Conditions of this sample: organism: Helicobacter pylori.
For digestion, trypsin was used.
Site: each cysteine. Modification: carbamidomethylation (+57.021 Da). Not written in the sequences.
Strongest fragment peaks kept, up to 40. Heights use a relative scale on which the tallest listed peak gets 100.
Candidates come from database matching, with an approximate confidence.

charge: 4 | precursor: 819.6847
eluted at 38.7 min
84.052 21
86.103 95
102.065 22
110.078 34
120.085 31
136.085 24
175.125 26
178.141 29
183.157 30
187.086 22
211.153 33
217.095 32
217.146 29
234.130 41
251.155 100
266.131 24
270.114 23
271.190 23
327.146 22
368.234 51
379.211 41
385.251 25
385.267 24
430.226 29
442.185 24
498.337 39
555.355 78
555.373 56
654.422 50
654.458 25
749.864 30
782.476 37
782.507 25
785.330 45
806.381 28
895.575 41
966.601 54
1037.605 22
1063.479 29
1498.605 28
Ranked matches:
#1 LHQQLDDMRETMIASEGIGLAAIQVGLPLR (90%)
Chemical formula: C141H239N41O44S2 | Theoretical neutral mass: 3274.7166 Da | Bond coverage: 11 of 29 | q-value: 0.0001 | Source protein: Peptide deformylase (def, A0A0L0PUS8) | Taxon: Helicobacter pylori | Stretches of unproven order: L1-H2, Q4-I13, A14-G19, L20-A21, P28-R30
Fragment assignments: 385.251 y(3), 498.337 y(4), 555.355 y(5), 654.422 y(6), 782.476 y(7), 895.575 y(8), 966.601 y(9), 251.155 b(2), 379.211 b(3), 806.381 b(13)(2+), 1063.479 b(19)(2+), 368.234 y(3)-NH3